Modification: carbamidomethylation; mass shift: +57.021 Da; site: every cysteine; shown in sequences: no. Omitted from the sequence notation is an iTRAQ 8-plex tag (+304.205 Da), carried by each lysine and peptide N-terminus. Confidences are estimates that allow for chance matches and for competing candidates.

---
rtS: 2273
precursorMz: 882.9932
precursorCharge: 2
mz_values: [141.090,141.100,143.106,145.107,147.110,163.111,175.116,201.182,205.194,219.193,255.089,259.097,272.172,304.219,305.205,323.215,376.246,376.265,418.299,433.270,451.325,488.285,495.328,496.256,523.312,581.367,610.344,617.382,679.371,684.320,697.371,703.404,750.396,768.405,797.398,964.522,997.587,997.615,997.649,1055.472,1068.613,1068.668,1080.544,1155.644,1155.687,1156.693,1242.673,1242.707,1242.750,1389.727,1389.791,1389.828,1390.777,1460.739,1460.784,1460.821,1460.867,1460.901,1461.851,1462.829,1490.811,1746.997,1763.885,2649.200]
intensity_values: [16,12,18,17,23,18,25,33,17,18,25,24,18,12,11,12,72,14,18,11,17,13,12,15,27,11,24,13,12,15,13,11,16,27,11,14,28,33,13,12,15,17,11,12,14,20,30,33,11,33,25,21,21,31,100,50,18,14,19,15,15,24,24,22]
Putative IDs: {"AFSSAPVISLAIER": "very high"}
Modified residues: only the fixed ones
Formula: C73[13C]7H133N20[15N]O23
Calculated mass: 1764.0088 Da
Precursor mass error: -20.9 ppm
Backbone bonds with an ion: 9 of 13
Neutral mass: 1763.972 Da
Order not shown by the fragments: P6-V7, I8-L10, A11-I12
Fragment ions: y1 (175.12), y4 (488.29), y9 (997.62), y10 (1068.67), y11 (1155.69), y12 (1242.71), y13 (1389.79), b1 (376.25), b2 (523.31), b3 (610.34), b4 (697.37), b5 (768.41), b7 (964.52), b12 (1461.85), b4-18 (679.37), b5-18 (750.40), a2 (495.33), int. PVISLA (581.37), cleaved tag (305.21), y13 13C (1390.78)

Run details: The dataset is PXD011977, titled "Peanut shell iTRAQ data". The sample comes from Arachis hypogaea. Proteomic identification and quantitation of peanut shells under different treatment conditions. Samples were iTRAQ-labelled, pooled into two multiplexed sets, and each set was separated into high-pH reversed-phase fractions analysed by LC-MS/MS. Experimental condition: run type: fraction series; material: shell; extract: high-pH reversed-phase peptide fraction; itraq channels: mixed treatment conditions. The sample was digested using trypsin. Data acquired on TripleTOF 5600.